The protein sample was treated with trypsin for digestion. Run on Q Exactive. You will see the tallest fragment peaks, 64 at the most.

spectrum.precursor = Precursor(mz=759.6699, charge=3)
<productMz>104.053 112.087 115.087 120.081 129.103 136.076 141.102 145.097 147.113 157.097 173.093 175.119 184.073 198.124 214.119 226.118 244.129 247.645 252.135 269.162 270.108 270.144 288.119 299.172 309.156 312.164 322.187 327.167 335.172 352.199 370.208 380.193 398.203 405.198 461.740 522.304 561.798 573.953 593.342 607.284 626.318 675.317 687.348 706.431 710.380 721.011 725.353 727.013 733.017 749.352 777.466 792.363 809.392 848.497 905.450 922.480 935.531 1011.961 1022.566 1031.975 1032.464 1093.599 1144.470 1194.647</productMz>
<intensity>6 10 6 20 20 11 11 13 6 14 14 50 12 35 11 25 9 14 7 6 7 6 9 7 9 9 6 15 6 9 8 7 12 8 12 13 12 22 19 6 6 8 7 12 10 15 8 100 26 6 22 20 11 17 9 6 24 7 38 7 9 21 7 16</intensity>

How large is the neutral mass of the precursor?
M = (m/z − 1.00728) × 3 = 2275.988 Da.

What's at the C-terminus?
Arginine, i.e. R.

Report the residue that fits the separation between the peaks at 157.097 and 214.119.
It works out to 57.022, which fits glycine (G) (residue mass 57.021).

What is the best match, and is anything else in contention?
VGGMDNRS[+79.9663]EESILGEEYRR (confident)

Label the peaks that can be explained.
175.119 → y1 +R
247.645 → y3++ +YR
312.164 → y4++ +E
809.392 → y6 +GE
405.198 → y6++
922.480 → y7 +L
461.740 → y7++
561.798 → y9++ +SI
626.318 → y10++ +E
157.097 → b2 +VG
214.119 → b3 +G
792.363 → y6-NH3
905.450 → y7-NH3
725.353 → y12-H3PO4++
1011.961 → y17-H3PO4++
1144.470 → b11-H3PO4
129.103 → a2
727.013 → precursor-H3PO4+++
104.053 → imm(M)
112.087 → imm(R-NH3)
136.076 → imm(Y)

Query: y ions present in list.
y1, y3, y4, y6, y7, y9 and y10.

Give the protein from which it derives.
Rhodopsin domain-containing protein (NCU06328, Q7SAA3), residues 374 to 392.

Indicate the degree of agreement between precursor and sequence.
Referenced to the computed m/z of 759.6704, the error is -0.6 ppm.

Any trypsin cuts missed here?
n = 2; after R7 and R18.